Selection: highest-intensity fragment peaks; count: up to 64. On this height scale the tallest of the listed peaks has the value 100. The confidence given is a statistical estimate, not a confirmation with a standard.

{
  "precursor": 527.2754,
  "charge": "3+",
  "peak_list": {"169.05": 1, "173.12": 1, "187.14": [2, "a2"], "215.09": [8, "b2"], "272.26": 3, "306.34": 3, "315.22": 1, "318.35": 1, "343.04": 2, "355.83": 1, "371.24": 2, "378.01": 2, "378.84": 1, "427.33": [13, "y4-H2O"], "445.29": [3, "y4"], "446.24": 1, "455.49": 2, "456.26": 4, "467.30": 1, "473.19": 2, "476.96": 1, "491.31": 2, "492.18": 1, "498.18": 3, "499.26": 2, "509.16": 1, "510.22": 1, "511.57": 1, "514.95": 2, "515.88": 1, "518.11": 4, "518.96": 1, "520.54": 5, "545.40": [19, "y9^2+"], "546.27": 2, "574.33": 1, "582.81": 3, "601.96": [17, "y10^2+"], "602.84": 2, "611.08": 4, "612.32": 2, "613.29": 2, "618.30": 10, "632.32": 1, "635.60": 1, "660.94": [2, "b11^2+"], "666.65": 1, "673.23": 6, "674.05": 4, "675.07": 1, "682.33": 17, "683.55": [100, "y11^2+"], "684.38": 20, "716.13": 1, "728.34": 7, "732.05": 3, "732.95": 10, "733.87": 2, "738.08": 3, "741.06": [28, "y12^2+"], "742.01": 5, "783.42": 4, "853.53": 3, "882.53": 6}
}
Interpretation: VDYIRPFDEANLK, probability 0.99
Formula: C72H110N18O22; Calculated mass: 1578.8042 Da; Explained intensity: 52%; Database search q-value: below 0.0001; Protein match: Proteasome subunit beta (CGI_10011558, K1PVF6); Protein positions: 222-234; Organism: Magallana gigas; Precursor neutral mass: 1578.804 Da

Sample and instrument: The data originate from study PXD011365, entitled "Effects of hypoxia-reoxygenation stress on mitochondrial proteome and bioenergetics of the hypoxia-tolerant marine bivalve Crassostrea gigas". Biological source: Magallana gigas. Sample conditions: material: gill mitochondria; extract: phosphoprotein-enriched mitochondrial proteins. enzyme=trypsin. MS2 resolution: low (0.5 m/z tolerance).